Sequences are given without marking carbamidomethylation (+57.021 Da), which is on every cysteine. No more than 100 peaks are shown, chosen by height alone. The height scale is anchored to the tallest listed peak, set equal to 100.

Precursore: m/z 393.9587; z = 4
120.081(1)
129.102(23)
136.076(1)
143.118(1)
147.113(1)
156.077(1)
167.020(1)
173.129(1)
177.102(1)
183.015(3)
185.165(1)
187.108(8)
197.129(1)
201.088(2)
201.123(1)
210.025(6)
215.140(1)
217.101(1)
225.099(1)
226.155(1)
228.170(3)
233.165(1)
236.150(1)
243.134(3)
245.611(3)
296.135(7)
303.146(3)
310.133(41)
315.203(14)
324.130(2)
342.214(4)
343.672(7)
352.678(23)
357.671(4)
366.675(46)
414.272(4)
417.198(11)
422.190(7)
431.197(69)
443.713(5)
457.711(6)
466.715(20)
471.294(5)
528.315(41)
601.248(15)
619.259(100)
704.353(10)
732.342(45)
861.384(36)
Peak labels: y2 = 187.108 | int. EA = 201.088 | int. EL-CO = 215.140 | b4(2+) = 217.101 | b2 = 225.099 | int. KP = 226.155 | int. VK = 228.170 | y5(2+) = 236.150 | int. EL = 243.134 | b5(2+) = 245.611 | int. SHA = 296.135 | b6(2+) = 310.133 | y3 = 315.203 | int. GGVK = 342.214 | b7-H2O(2+) = 357.671 | b7(2+) = 366.675 | y4 = 414.272 | b8-H2O(2+) = 422.190 | b8(2+) = 431.197 | b9-H2O(2+) = 457.711 | b9(2+) = 466.715 | y5 = 471.294 | y6 = 528.315 | b6-H2O = 601.248 | b6 = 619.259 | a7 = 704.353 | b7 = 732.342 | b8 = 861.384
Putative IDs:
* HSHAGELEALGGVKPA (99%)
PTMs: none
Calculated monoisotopic mass: 1571.8056 Da
Cleavages seen: 12 of 15
Source protein: Band 3 anion transport protein (SLC4A1, P02730)
Protein's organism: Homo sapiens
Observed mass: 1571.806 Da
Peptide ends: one end was not made by the enzyme
Residues whose order the peaks leave open: H1-S2, H3-A4, P15-A16

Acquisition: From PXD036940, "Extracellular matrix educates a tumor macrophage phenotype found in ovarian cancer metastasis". Sampled organism(s): Homo sapiens. Sample conditions: clinical group: ovarian cancer metastasis; extract: ECM enrichment, urea solubilization, trypsin digest. The peptides come from proteins digested with trypsin. Measured on Q Exactive.